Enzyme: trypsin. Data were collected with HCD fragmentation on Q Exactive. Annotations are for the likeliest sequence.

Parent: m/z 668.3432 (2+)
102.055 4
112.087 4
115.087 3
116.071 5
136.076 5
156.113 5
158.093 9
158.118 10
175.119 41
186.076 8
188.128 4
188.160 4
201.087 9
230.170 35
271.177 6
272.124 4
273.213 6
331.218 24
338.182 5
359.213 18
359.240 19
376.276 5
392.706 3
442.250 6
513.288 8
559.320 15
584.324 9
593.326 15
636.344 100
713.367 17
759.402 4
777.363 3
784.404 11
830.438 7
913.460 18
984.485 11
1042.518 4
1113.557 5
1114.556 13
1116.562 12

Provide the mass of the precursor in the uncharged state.
Computed: 1334.672 Da. Method: (m/z − 1.00728) × 2.

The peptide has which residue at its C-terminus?
The residue is arginine (R).

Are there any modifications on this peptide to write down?
Yes, the peptide carries a TMT 6/10/11-plex tag on the N-terminus and oxidation on M2.

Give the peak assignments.
y1	175.119
y3	359.240
y5	559.320
y7	759.402
y8	830.438
b1	359.213
b5	777.363
y1-NH3	158.093
y2-NH3	271.177
b2-CH4SO	442.250
b3-CH4SO	513.288
b4-CH4SO	584.324
b5-CH4SO	713.367
b6-CH4SO	784.404
b8-CH4SO	984.485
a1	331.218
precursor-CH4SO²⁺	636.344
internal AAE	272.124
imm E	102.055
imm R-NH3	112.087
whole tag	230.170

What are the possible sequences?
[TMT6plex]-EM[Oxidation]AAEAEALR
Posterior probability: 99%

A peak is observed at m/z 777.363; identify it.
The peak at m/z 777.363 is assigned to b5, which represents the first 5 residues (EMAAE), charge 1+.

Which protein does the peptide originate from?
Bis(5'-adenosyl)-triphosphatase (Fhit, O89106), residues 136 to 145.